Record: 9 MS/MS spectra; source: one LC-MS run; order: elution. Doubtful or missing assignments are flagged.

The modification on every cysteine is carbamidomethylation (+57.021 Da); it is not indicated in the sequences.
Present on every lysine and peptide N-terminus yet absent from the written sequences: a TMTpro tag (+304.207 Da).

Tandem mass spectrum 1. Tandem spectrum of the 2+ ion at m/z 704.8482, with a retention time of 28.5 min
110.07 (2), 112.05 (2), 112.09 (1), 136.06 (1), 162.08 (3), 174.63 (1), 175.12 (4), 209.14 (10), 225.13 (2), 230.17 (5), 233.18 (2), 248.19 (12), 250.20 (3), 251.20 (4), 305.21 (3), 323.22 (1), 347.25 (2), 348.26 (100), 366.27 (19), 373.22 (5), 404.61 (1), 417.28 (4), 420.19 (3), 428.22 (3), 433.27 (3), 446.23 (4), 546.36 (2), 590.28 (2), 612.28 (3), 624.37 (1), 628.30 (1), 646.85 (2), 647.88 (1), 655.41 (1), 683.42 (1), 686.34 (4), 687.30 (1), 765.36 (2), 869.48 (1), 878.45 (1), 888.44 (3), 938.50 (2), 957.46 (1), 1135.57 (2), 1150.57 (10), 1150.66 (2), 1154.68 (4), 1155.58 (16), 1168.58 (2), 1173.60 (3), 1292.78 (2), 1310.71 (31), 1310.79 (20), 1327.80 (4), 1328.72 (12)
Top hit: QLHGES(+79.97)PTR
Match confidence: good
Ions assigned: 373.22: y3, 175.12: y1, 305.21: intact tag, 433.27: b1, 938.50: b6-H3PO4, 765.36: y7-H3PO4, 110.07: Imm-H, 546.36: b2, 628.30: y6-H3PO4, 112.09: Imm-R-NH3, 869.48: b5, 683.42: b3, 878.45: y8-H3PO4

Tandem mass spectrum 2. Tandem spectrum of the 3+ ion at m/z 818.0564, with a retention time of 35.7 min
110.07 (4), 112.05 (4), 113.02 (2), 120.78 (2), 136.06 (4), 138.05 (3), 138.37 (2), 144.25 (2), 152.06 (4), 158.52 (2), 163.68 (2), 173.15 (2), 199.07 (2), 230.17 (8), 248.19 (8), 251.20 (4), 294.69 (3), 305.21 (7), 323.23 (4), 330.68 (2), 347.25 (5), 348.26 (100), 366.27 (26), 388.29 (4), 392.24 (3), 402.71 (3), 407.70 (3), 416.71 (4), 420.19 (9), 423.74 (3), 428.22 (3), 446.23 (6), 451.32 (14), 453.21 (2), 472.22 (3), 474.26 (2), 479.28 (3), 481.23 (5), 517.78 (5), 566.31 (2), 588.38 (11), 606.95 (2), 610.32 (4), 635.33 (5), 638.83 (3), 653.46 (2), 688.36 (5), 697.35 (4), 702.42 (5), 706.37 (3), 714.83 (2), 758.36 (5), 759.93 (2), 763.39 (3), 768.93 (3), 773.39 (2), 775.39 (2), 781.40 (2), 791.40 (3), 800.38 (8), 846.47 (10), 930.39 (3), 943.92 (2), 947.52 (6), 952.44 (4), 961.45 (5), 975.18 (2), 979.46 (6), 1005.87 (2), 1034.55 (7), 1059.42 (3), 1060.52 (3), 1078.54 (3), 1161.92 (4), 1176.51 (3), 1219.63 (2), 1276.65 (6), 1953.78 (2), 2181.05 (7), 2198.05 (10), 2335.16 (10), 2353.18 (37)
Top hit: SSSS(+79.97)AGSEVGGQSTGSNHK
Match confidence: fair
Alternative assignments: SSSSAGS(+79.97)EVGGQSTGSNHK [speculative]
Same sequence; the site is what is uncertain.
Ions assigned (first sequence): 451.32: y1, 588.38: y2, 846.47: y5, 1034.55: y7, 305.21: intact tag, 1276.65: y10, 947.52: y6, 979.46: b8-H3PO4, 702.42: y3, 517.78: y7²⁺, 635.33: b4-H3PO4, 688.36: y11²⁺, 952.44: b18-H3PO4²⁺, 110.07: Imm-H, 610.32: y9²⁺, 294.69: y2²⁺, 706.37: b5-H3PO4, 763.39: b6-H3PO4, 638.83: y10²⁺, 423.74: y5²⁺, 930.39: b7-H2O, 392.24: b1, 1078.54: b9-H3PO4, 1059.42: b8-H2O, 479.28: b2, 1176.51: b9, 943.92: y16²⁺, 1219.63: y9, 566.31: b3, 474.26: y6²⁺

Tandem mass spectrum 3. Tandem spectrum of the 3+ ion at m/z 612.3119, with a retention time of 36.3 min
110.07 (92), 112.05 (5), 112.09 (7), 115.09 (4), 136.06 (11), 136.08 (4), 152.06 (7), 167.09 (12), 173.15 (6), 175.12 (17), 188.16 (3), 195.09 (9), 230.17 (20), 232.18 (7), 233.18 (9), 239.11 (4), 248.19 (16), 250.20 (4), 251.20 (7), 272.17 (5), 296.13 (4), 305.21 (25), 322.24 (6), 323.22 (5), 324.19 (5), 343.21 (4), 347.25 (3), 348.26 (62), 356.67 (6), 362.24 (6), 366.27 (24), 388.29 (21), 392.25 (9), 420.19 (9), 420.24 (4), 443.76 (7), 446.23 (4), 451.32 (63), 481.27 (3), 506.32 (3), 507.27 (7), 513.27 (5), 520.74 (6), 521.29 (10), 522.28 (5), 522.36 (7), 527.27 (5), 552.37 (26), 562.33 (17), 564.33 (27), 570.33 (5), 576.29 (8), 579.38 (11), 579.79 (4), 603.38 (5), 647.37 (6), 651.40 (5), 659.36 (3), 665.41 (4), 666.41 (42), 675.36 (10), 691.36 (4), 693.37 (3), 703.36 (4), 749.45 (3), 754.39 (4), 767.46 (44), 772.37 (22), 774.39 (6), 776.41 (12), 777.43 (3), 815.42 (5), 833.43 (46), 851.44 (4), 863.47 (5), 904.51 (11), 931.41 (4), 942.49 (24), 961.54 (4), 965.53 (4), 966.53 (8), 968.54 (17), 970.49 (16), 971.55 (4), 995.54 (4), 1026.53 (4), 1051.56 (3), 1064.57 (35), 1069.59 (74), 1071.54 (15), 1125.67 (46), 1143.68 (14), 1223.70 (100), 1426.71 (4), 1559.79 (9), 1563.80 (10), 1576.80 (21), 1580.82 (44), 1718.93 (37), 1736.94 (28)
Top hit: SDSVT(+79.97)GHTSQK
Match confidence: tentative
Alternative assignments: SDS(+79.97)VTGHTSQK [tentative]
Same sequence; the site is what is uncertain.
Ions assigned (first sequence): 110.07: Imm-H, 451.32: y1, 833.43: b6-H3PO4, 767.46: y4, 666.41: y3, 305.21: intact tag, 970.49: b7-H3PO4, 1071.54: b8-H3PO4, 776.41: b5-H3PO4, 579.38: y2, 904.51: y5, 675.36: b4-H2O, 392.25: b1, 576.29: b3-H2O, 507.27: b2, 443.76: y5-H2O²⁺, 961.54: y6, 931.41: b6, 296.13: internal GHT, 579.79: b9-H3PO4²⁺, 749.45: y4-H2O, 481.27: y6²⁺, 693.37: b4

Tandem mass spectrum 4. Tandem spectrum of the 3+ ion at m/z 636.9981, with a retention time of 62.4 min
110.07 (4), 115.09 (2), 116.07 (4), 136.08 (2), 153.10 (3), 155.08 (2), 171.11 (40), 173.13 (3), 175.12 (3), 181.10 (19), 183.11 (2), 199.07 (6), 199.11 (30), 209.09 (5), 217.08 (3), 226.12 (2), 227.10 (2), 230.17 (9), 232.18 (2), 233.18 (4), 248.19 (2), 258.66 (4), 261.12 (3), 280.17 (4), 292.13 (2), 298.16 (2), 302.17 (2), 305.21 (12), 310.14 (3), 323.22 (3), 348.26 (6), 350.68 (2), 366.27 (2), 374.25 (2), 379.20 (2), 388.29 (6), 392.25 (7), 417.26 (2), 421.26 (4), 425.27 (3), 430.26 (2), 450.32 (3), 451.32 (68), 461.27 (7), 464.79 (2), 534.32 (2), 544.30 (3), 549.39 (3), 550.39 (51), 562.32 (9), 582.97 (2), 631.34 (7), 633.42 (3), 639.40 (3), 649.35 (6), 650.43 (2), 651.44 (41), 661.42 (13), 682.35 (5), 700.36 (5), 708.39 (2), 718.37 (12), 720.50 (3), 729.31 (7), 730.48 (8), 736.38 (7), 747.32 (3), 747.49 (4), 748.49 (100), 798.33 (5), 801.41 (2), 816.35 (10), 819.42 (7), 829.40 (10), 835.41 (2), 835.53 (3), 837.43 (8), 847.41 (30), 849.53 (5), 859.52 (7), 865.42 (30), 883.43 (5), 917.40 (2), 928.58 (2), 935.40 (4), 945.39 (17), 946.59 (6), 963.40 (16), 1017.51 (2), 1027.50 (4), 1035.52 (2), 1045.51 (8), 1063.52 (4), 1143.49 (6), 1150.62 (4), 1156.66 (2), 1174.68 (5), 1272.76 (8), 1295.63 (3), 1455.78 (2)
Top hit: SS(+79.97)TSSEPTPTVK
Match confidence: good
Alternative assignments: SST(+79.97)SSEPTPTVK [speculative]
Same sequence; the site is what is uncertain.
Ions assigned (first sequence): 748.49: y4, 451.32: y1, 550.39: y2, 651.44: y3, 171.11: internal PT-CO, 199.11: internal PT, 865.42: b6-H3PO4, 181.10: internal PT-H2O, 945.39: b6-H2O, 963.40: b6, 305.21: intact tag, 816.35: b5-H2O, 562.32: b3-H3PO4, 730.48: y4-H2O, 461.27: b2-H3PO4, 392.25: b1, 729.31: b4-H2O, 736.38: b5-H3PO4, 946.59: y6, 649.35: b4-H3PO4, 1143.49: b8-H2O, 199.07: internal SE-H2O, 849.53: y5, 209.09: internal EP-H2O, 1063.52: b8-H3PO4, 935.40: a6, 425.27: y5²⁺, 217.08: internal SE, 633.42: y3-H2O, 747.32: b4, 227.10: internal EP, 464.79: y6-H2O²⁺, 928.58: y6-H2O

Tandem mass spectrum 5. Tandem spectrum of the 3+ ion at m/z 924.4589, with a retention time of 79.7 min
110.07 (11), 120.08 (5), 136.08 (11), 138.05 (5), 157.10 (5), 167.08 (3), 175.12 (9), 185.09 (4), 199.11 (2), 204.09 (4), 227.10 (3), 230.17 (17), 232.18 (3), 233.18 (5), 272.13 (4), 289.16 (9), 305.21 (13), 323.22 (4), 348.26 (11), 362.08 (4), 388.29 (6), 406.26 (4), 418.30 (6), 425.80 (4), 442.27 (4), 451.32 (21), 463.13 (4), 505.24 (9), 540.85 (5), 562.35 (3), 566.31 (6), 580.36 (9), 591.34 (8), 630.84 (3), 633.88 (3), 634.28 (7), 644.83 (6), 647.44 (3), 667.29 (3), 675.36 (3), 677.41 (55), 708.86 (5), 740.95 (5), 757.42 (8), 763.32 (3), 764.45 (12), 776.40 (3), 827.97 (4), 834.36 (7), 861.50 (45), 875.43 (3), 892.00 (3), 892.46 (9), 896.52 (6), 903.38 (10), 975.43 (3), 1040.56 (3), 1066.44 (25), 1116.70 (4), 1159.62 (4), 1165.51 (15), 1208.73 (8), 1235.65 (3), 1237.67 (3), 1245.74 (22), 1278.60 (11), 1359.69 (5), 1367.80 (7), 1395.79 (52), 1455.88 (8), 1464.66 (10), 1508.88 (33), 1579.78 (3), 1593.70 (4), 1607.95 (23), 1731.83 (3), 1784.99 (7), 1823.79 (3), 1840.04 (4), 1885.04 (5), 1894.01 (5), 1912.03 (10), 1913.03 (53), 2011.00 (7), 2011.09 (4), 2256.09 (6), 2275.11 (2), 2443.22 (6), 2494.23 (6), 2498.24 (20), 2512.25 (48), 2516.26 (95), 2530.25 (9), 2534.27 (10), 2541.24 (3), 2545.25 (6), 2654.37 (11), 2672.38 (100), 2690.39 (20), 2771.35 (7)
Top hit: LKTEEGEIVYS(+79.97)AEESENR
Match confidence: firm
Ions assigned: 1395.79: b7, 1508.88: b8, 1066.44: y9-H3PO4, 1607.95: b9, 1165.51: y10-H3PO4, 305.21: intact tag, 136.08: Imm-Y, 1278.60: y11-H3PO4, 903.38: y8-H3PO4, 1464.66: y13-H3PO4, 175.12: y1, 505.24: y4, 289.16: y2, 2771.35: prec, 1367.80: a7, 834.36: y7, 634.28: y5, 418.30: b1, 2256.09: y17-H3PO4, 540.85: b4²⁺, 425.80: b2²⁺, 1593.70: y14-H3PO4, 1840.04: b11-H3PO4, 272.13: y2-NH3, 763.32: y6, 633.88: b6²⁺, 1823.79: y16-H3PO4

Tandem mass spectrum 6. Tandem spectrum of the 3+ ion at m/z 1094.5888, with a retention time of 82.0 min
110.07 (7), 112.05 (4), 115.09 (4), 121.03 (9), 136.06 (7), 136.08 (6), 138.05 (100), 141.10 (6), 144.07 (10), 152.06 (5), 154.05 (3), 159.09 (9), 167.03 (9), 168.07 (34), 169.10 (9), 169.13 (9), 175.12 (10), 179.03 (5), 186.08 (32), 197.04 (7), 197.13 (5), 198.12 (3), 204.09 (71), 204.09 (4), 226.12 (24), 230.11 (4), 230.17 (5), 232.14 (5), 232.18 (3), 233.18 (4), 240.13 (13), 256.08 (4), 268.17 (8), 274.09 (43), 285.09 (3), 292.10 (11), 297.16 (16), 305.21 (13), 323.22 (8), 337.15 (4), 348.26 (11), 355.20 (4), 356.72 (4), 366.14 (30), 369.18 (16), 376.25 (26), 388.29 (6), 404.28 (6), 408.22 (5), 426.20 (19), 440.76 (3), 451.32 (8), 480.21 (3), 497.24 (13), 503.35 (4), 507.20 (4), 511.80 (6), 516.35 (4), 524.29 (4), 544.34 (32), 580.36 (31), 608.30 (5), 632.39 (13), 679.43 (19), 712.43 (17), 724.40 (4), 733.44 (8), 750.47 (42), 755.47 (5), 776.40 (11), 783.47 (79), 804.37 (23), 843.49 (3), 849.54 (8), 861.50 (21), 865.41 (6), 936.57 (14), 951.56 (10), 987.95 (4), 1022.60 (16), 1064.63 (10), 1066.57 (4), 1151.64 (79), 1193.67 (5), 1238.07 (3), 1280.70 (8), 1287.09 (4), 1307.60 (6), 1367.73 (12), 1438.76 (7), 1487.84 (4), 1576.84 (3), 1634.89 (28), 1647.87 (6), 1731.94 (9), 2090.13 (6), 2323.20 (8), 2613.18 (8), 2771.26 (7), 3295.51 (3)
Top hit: APAPAAPAAEPQAEAPVASSEQSVAVKE
Match confidence: firm
Ions assigned: 783.47: b6, 1151.64: b10, 750.47: y4, 544.34: b3, 580.36: y2, 1634.89: y13, 376.25: b1, 426.20: internal AEPQ, 679.43: y3, 712.43: b5, 1022.60: b9, 297.16: internal PQA, 369.18: internal PAAE, 936.57: y6, 497.24: internal PQAEA, 240.13: internal APA, 305.21: intact tag, 1367.73: y10, 348.26: a1, 951.56: b8, 1064.63: y7, 268.17: internal APV, 733.44: y4-NH3, 849.54: y5, 1280.70: y9, 1438.76: y11, 1647.87: b15, 408.22: internal PAPAA, 1193.67: y8, 755.47: a6, 355.20: internal PVAS, 516.35: a3, 1576.84: b14

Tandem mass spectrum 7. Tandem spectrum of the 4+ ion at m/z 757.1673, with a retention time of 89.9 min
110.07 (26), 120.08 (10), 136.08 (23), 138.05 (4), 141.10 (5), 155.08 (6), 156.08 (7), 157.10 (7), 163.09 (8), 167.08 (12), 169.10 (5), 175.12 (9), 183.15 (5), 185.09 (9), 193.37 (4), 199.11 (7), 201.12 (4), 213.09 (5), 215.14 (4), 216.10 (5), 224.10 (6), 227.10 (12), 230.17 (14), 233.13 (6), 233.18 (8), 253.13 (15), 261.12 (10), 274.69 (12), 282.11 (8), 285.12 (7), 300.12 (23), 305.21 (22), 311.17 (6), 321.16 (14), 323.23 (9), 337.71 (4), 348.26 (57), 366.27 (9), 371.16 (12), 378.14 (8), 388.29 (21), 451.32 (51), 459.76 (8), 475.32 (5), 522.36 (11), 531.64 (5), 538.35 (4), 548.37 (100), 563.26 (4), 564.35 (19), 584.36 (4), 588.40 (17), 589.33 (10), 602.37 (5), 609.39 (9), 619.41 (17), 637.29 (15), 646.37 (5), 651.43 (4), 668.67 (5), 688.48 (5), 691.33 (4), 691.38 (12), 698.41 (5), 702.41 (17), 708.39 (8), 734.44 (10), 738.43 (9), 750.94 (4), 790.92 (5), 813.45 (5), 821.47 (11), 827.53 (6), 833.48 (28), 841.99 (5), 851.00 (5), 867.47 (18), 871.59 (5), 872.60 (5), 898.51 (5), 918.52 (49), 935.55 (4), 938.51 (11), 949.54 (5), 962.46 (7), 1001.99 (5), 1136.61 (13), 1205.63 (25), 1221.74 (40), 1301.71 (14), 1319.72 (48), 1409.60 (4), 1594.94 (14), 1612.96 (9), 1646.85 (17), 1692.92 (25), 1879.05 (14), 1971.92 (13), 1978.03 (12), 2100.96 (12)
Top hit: SNT(+79.97)ISKPYISNTLPSDAPK
Match confidence: tentative
Alternative assignments: S(+79.97)NTISKPYISNTLPSDAPK [speculative]; SNTIS(+79.97)KPYISNTLPSDAPK [speculative]
Same sequence; the site is what is uncertain.
Ions assigned (first sequence): 548.37: y2, 451.32: y1, 918.52: y6, 1319.72: b6, 1221.74: b6-H3PO4, 1692.92: b9, 300.12: internal PSD, 136.08: Imm-Y, 305.21: intact tag, 702.41: b4-H3PO4, 619.41: y3, 1594.94: b9-H3PO4, 1301.71: b6-H2O, 371.16: internal PSDA, 274.69: y2²⁺, 1978.03: b12-NH3, 821.47: y5, 589.33: b3-H3PO4, 734.44: y4, 459.76: y6²⁺, 282.11: internal PSD-H2O, 898.51: b11-H3PO4²⁺

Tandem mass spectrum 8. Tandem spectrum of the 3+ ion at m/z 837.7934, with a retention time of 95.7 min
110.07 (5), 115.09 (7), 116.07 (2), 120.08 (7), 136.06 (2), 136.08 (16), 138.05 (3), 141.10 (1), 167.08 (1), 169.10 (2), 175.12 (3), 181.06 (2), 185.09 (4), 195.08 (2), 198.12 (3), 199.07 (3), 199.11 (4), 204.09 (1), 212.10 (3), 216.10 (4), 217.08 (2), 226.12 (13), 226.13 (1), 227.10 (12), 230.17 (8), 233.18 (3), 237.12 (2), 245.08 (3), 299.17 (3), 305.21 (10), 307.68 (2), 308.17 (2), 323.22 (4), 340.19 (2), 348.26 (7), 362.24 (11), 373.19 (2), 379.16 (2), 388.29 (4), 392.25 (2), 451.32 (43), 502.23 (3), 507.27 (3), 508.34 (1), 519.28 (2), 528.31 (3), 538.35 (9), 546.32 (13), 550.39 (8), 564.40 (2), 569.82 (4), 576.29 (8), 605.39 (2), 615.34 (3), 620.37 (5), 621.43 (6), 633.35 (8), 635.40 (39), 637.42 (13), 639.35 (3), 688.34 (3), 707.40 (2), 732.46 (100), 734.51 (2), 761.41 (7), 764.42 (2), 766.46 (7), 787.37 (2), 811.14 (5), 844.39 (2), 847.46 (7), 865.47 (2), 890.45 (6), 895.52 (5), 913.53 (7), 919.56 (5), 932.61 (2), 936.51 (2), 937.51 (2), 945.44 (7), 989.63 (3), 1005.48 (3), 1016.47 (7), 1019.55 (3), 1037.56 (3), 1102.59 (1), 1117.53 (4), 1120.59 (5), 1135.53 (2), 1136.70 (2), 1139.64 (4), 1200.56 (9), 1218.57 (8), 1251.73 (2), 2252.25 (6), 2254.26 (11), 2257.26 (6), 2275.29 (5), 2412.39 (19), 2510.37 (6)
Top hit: SDS(+79.97)PGKDFGPTLGLK
Match confidence: good
Ions assigned: 451.32: y1, 305.21: intact tag, 576.29: b3-H3PO4, 120.08: Imm-F, 621.43: y3, 919.56: y12²⁺, 507.27: b2, 989.63: y7, 639.35: b7-H3PO4²⁺, 688.34: b7²⁺, 734.51: y4, 564.40: y2, 1136.70: y8, 392.25: b1, 932.61: y6, 1251.73: y9

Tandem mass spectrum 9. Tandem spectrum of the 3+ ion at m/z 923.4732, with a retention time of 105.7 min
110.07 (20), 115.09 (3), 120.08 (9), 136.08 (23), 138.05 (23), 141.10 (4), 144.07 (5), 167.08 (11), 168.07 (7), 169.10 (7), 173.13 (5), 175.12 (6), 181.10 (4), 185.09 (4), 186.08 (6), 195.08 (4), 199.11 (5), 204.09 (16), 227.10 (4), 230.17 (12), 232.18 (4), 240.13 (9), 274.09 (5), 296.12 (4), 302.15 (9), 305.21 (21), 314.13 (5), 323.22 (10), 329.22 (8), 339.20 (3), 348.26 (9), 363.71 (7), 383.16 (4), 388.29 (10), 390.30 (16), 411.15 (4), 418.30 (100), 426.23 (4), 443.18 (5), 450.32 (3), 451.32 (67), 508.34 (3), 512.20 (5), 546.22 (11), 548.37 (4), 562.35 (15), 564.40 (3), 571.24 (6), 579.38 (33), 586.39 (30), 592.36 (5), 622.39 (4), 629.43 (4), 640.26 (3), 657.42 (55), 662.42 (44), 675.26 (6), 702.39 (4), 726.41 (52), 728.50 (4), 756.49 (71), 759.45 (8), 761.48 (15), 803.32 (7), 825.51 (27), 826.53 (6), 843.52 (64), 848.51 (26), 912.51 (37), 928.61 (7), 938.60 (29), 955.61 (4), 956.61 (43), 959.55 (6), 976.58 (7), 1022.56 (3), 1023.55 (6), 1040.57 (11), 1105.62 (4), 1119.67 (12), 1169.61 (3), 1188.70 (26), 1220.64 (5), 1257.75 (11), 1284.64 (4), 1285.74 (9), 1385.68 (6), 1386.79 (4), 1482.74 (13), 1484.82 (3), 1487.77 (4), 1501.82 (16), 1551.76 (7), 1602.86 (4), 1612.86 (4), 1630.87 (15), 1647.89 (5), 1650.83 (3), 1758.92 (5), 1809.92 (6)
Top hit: LPAAVSLYS(+79.97)PTDEQSVM(+15.99)QK
Match confidence: firm
Ions assigned: 418.30: b1, 756.49: b5, 451.32: y1, 843.52: b6, 657.42: b4, 726.41: y3, 662.42: y3-CH4SO, 956.61: b7, 912.51: y5, 579.38: y2, 586.39: b3, 938.60: b7-H2O, 825.51: b6-H2O, 1188.70: b9-H3PO4, 848.51: y5-CH4SO, 136.08: Imm-Y, 305.21: intact tag, 1501.82: b12-H3PO4, 390.30: a1, 1630.87: b13-H3PO4, 761.48: y4-CH4SO, 562.35: y2-NH3, 1482.74: y10, 1119.67: b8, 1040.57: y6, 240.13: internal PAA, 1285.74: b10-H3PO4, 363.71: y3²⁺, 976.58: y6-CH4SO, 169.10: internal PA, 1551.76: y11-H3PO4, 928.61: a7, 1385.68: y9, 571.24: internal PTDEQ, 1023.55: y6-NH3, 199.11: internal PT, 1758.92: b14-H3PO4, 443.18: internal PTDE, 314.13: internal PTD, 1220.64: y8-CH4SO, 1105.62: y7-CH4SO, 296.12: internal PTD-H2O, 1386.79: b11-H3PO4, 141.10: internal PA-CO, 728.50: a5, 629.43: a4, 426.23: internal PAAVS, 181.10: internal PT-H2O, 1284.64: y8, 1169.61: y7, 1022.56: y6-H2O, 339.20: internal PAAV

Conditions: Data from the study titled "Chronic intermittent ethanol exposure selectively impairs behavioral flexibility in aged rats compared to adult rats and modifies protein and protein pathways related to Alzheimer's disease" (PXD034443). The sample is from Rattus norvegicus. The sample: material: hippocampus; time: aged (70 weeks old at start); extract: phosphopeptide enrichment; tmt mix: ethanol gavage and water gavage rats; fraction: 5. The proteins underwent trypsin digestion. Tandem mass spectra were obtained on Q Exactive HF.